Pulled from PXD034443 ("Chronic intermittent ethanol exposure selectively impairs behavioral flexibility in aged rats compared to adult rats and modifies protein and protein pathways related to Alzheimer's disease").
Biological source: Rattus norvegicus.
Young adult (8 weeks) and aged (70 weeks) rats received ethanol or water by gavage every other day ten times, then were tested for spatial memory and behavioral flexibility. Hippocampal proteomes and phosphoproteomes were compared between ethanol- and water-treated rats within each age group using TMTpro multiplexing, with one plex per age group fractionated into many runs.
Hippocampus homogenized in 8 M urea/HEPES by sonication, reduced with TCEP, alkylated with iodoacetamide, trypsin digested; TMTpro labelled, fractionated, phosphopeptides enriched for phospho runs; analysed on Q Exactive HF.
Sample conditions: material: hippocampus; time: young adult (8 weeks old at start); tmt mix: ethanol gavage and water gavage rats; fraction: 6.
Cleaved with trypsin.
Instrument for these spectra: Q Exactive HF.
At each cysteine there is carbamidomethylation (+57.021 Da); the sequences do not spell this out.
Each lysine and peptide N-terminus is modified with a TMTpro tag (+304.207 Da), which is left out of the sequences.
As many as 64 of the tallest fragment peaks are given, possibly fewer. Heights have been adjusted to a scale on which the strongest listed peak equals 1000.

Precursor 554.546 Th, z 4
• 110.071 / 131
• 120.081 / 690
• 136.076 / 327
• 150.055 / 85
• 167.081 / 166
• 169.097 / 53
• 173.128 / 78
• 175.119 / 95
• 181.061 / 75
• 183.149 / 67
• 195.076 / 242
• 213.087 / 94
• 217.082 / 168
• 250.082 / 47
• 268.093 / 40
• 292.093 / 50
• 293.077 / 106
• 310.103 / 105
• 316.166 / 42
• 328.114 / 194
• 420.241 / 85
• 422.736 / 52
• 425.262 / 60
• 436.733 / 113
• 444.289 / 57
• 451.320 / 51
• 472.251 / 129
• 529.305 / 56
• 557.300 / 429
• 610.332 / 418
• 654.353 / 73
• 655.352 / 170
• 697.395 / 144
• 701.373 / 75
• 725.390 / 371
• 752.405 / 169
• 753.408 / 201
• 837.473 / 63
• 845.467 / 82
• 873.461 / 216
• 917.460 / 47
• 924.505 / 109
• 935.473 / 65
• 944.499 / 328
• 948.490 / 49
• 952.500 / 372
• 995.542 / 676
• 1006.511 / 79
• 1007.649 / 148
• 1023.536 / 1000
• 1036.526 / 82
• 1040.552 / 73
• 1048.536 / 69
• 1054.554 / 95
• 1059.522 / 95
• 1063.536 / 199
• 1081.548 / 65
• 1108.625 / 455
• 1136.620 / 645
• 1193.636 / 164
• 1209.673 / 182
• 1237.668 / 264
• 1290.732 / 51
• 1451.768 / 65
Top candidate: DHPAFAPLYFPTELHR
Conf.: 99%
Matched intensity: 31%; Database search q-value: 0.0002; Organism: Rattus norvegicus
Peak identities: imm(H) 110.071, imm(F) 120.081, imm(Y) 136.076, y1+ 175.119, internal PAF 316.166, b1+ 420.241, y3+ 425.262, b5++ 436.733, b6++ 472.251, a2+ 529.305, b2+ 557.300, b3+ 654.353, y5+ 655.352, a4+ 697.395, b4+ 725.390, y6+ 752.405, b14++ 952.500, b7+ 1040.552